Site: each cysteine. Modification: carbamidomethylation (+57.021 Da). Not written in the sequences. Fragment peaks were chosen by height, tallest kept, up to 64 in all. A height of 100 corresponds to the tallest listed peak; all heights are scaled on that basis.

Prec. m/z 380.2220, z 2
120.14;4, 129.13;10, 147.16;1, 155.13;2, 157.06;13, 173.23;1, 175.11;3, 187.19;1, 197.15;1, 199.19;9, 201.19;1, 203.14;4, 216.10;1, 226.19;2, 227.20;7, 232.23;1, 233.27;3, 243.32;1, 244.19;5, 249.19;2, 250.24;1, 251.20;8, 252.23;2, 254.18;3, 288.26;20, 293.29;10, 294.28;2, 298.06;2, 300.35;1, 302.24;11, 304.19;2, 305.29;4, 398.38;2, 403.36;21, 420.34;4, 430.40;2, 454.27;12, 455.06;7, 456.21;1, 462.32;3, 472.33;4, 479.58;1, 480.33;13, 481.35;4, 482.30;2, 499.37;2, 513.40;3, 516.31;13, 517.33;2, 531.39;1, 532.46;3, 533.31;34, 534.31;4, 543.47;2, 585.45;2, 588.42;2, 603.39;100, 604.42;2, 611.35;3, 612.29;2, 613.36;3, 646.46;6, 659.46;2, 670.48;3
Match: GVSLDIR
Chance of being right: 98%
Other contenders: none close
Mods: none
Calculated mass: 758.4287 Da
Matched intensity: 57%
Bond coverage: 5 of 6
Observed mass: 758.429 Da
Order taken from the database: G1-V2
Assignments:
- a2, 129.13
- b2, 157.06
- y1, 175.11
- b3-H2O, 226.19
- b3, 244.19
- y2, 288.26
- y5-H2O^2, 293.29
- y5^2, 302.24
- y3, 403.36
- b5-H2O, 454.27
- b5, 472.33
- y4-NH3, 499.37
- y4, 516.31
- y4 iso1, 517.33
- y5, 603.39
- y5 iso1, 604.42

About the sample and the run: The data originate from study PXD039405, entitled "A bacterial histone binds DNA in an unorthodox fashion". Conditions of this sample: organism: Bdellovibrio bacteriovorus; material: cells; extract: sucrose gradient top fraction (soluble cytosolic proteins); method: LTQ Orbitrap Velos, CID, 120 min stepped gradient. The proteins were cleaved with trypsin. Ions fragmented via CID. Fragment masses are of low resolution, good to about 0.5 m/z.